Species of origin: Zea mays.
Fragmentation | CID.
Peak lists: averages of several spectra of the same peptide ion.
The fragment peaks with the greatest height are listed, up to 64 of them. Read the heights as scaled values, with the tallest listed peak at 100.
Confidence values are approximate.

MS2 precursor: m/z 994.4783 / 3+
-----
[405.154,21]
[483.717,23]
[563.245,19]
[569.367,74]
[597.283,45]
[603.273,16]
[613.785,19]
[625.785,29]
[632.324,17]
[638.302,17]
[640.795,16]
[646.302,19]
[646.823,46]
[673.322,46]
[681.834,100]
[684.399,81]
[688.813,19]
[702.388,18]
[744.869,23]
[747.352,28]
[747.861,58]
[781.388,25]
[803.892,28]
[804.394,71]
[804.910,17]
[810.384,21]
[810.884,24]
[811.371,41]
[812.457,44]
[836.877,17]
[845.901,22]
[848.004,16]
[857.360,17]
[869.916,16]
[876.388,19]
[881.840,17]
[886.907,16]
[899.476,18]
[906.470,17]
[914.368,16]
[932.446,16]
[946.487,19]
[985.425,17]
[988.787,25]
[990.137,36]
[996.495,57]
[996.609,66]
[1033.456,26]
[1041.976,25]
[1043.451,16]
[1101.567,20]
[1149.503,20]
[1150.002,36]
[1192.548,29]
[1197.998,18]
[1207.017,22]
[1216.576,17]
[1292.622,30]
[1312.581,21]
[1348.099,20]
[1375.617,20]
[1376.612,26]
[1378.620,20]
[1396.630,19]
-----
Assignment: LNVDSHGQINNVAMIC[Carbamidomethyl]DSNSQDPLALR, probability 90%
Mods: carbamidomethylation on C16
Chemical formula: C122H201N39O44S2
Calculated mass: 2980.4131 Da
Peak assignments: internal-MIC[Carbamidomethyl] = 405.154; y5 = 569.367; b12^2 = 646.302; b13-NH3^2 = 673.322; b13^2 = 681.834; y6 = 684.399; y13^2 = 744.869; b14^2 = 747.352; b15^2 = 803.892; y14^2 = 810.384; y14^2 M+1 = 810.884; y7 = 812.457; y15-H2O^2 = 836.877; y15^2 = 845.901; y16-NH3^2 = 886.907; y8 = 899.476; b17-H2O^2 = 932.446; b9-H2O = 946.487; prec-NH3^3 = 988.787; y9-NH3 = 996.495; b19-NH3^2 = 1033.456; b19^2 = 1041.976; b21^2 = 1149.503; y21-NH3^2 = 1150.002; b11 = 1192.548; b22-H2O^2 = 1197.998; b22^2 = 1207.017; y12 = 1375.617; y12 M+1 = 1376.612